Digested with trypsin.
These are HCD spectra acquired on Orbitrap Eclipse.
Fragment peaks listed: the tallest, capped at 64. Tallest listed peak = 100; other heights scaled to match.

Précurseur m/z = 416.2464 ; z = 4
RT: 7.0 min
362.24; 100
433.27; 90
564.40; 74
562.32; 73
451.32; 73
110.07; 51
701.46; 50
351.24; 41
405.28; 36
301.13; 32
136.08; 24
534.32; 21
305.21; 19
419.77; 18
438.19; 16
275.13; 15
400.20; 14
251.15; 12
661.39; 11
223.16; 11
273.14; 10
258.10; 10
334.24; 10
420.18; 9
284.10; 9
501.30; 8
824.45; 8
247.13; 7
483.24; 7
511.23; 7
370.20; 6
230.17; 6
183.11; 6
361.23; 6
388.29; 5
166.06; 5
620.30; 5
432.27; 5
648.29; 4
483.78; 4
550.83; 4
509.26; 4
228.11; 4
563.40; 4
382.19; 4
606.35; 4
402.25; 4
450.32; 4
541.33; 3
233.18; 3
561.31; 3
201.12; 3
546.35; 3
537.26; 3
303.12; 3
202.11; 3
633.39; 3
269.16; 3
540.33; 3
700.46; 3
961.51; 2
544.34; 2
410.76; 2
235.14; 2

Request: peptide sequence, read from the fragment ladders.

The precursor m/z of 416.2464 at charge 4+ translates to a neutral mass of 1660.956 Da.

y series (read from the C-terminus; start 19.018, water plus a proton):
y1 451.32: +432.30 = K(+304.21)
y2 564.40: +113.08 = L/I
y3 701.46: +137.06 = H
Remaining mass between the last y ion and MH+: 960.50 = an unassigned stretch

The b ladder begins at 1.007 (a proton) and is read from the N-terminus:
b1 362.24: +361.23 = G with the terminal +304.21
b2 433.27: +71.03 = A
b3 562.32: +129.05 = E
b4 661.39: +99.07 = V
b5 824.45: +163.06 = Y
b6 961.51: +137.06 = H
Step from the last b ion to MH+ less water: 682.44 = an unassigned stretch

Assigned peptide (+304.21)-GAEVYHHLK(+304.21), theoretical mass 1660.955 Da. Caveat: nothing in these steps tells L from I.

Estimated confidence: 0.99
Peak annotations: 110.07: H immonium | 136.08: Y immonium | 223.16: internal HL-CO | 247.13: internal HH-CO | 251.15: internal HL | 273.14: internal YH-CO | 275.13: internal HH | 301.13: internal YH | 305.21: tag ion | 334.24: a(1) | 351.24: y(3)++ | 362.24: b(1) | 400.20: internal VYH | 405.28: a(2) | 419.77: y(4)++ | 433.27: b(2) | 438.19: internal YHH | 451.32: y(1) | 501.30: y(5)++ | 534.32: a(3) | 537.26: internal VYHH | 550.83: y(6)++ | 562.32: b(3) | 564.40: y(2) | 606.35: y(7)-H2O++ | 633.39: a(4) | 661.39: b(4) | 701.46: y(3) | 824.45: b(5) | 961.51: b(6)